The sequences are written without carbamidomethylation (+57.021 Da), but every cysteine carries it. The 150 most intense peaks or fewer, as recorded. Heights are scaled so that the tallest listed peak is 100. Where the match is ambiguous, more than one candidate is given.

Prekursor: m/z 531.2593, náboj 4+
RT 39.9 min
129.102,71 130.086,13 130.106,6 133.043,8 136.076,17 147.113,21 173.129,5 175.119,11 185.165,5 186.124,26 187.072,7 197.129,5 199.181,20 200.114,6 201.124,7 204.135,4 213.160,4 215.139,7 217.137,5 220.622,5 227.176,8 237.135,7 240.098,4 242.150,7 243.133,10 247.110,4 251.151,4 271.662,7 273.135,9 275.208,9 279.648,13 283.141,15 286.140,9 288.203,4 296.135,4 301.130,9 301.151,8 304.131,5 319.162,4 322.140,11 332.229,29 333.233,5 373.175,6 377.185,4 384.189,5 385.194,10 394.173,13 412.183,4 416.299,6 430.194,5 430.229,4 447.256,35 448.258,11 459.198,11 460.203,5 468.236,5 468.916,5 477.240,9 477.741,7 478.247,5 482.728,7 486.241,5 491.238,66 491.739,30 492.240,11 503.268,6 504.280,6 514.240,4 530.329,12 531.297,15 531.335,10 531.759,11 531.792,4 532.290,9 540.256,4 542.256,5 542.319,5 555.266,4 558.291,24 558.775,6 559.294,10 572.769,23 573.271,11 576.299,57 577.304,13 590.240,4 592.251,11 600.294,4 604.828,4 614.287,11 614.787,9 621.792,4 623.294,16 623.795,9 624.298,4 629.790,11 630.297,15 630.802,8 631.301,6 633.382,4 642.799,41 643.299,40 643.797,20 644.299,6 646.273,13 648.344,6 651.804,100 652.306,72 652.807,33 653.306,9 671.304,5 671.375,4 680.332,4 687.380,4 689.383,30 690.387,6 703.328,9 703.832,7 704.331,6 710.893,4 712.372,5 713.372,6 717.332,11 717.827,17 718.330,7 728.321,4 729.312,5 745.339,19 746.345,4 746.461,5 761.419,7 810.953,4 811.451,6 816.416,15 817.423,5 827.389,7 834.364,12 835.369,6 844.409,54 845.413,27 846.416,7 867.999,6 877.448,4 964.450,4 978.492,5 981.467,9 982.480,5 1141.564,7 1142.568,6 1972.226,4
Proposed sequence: [Carbamyl]-RGQTCVVHYTGMLEDGKK - firm
Modified residues: carbamylation on the N-terminus
Chemical formula: C88H144N28O29S2
Calculated monoisotopic mass: 2121.0095 Da
Protein: Peptidyl-prolyl cis-trans isomerase FKBP1A (FKBP1A, P62942)
Location: 19-36
Organism: Homo sapiens
Measured neutral mass: 2121.008 Da
Residues the ladder does not order: G2-Q3
Matched peaks: 147.11 [y1], 275.21 [y2], 332.23 [y3], 447.26 [y4], 576.30 [y5], 689.38 [y6], 877.45 [y8], 978.49 [y9], 1141.56 [y10], 200.11 [b1], 385.19 [b3], 486.24 [b4], 646.27 [b5], 745.34 [b6], 373.18 [b6++], 844.41 [b7], 981.47 [b8], 491.24 [b8++], 572.77 [b9++], 623.29 [b10++], 651.80 [b11++], 129.10 [y1-H2O], 130.09 [y1-NH3], 430.23 [y4-NH3], 558.29 [y5-H2O], 279.65 [y5-H2O++], 671.38 [y6-H2O], 468.24 [b4-H2O], 728.32 [b6-NH3], 827.39 [b7-NH3], 964.45 [b8-NH3], 482.73 [b8-NH3++], 614.29 [b10-H2O++], 642.80 [b11-H2O++], 816.42 [a7], 186.12 [internal-GK], 215.14 [internal-LE-CO], 237.14 [internal-VH], 243.13 [internal-LE], 273.14 [internal-HY-CO], 301.13 [internal-HY], 301.15 [internal-DGK], 304.13 [internal-YTG-H2O], 322.14 [internal-YTG], 430.19 [internal-EDGK], 459.20 [internal-HYTG], 133.04 [Imm-C(cam)], 136.08 [Imm-Y], 130.11 [y1-H2O M+1], 333.23 [y3 M+1], 448.26 [y4 M+1], 460.20 [internal-HYTG M+1], 491.74 [b8++ M+1], 492.24 [b8++ M+2], 559.29 [y5-H2O M+1], 573.27 [b9++ M+1], 577.30 [y5 M+1], 614.79 [b10-H2O++ M+1], 623.80 [b10++ M+1], 624.30 [b10++ M+2], 643.30 [b11-H2O++ M+1], 643.80 [b11-H2O++ M+2], 644.30 [b11-H2O++ M+3], 652.31 [b11++ M+1], 652.81 [b11++ M+2], 653.31 [b11++ M+3], 690.39 [y6 M+1], 746.35 [b6 M+1], 817.42 [a7 M+1], 845.41 [b7 M+1], 846.42 [b7 M+2], 1142.57 [y10 M+1]

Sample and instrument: The biological source of the sample is Homo sapiens. Experimental condition: clinical group: histologically normal; time: fetal; material: ovary; extract: basic reversed-phase peptide fractionation; method: basic reversed-phase fractionation, LTQ Orbitrap Elite; fraction: 07. Protease: trypsin. The data were collected using HCD fragmentation.